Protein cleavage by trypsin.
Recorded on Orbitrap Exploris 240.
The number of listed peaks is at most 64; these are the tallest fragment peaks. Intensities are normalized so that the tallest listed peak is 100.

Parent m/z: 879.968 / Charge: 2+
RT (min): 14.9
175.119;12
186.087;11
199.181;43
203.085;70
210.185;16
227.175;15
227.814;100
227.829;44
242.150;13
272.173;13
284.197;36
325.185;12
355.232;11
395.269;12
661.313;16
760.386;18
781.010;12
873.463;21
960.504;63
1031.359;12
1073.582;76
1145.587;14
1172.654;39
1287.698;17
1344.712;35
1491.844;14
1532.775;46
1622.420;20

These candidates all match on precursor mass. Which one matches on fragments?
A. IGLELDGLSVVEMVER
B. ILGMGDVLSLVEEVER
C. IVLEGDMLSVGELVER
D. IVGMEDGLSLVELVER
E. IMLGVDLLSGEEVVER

(B)
How many b and y ions does each candidate match? 2 for A, 12 for B, 1 for C, 1 for D and 3 for E.

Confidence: very high
Explained peaks: 175.12 y1, 199.18 a2, 227.18 b2, 284.20 b3, 661.31 y5, 760.39 y6, 873.46 y7, 960.50 y8, 1073.58 y9, 1172.65 y10, 1287.70 y11, 1344.71 y12, 1532.78 y14